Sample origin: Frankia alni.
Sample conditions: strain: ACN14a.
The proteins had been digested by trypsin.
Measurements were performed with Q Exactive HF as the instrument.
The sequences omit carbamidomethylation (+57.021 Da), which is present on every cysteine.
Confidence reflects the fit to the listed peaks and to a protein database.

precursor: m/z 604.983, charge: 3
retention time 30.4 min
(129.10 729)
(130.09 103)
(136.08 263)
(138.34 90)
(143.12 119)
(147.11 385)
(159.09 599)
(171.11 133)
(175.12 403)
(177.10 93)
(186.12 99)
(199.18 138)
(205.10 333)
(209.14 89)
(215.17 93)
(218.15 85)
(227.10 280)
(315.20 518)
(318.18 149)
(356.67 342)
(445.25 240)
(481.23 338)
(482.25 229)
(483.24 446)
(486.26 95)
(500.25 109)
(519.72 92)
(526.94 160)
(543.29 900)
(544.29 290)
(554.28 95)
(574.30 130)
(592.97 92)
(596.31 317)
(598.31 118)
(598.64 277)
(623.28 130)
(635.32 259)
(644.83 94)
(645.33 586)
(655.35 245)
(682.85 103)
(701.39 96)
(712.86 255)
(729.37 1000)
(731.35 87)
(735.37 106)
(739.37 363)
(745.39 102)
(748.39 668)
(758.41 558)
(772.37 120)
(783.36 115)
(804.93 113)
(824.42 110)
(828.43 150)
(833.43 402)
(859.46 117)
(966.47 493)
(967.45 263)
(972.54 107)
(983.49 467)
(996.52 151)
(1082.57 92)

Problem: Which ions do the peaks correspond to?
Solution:
ion	m/z
y1	175.12
y4	445.25
y5	574.30
y6	645.33
y7	758.41
y8	859.46
y9	996.52
y12^2	655.35
y13^2	712.86
y14^2	748.39
y15^2	804.93
y16^2	833.43
b2	205.10
b3	318.18
y10-17^2	554.28
y14-18^2	739.37
y16-18^2	824.42
a2	177.10

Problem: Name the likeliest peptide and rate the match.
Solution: FGLADGKQHTLAEVGNR (very strong, 99%)

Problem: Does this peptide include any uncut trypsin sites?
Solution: 1 (after K7).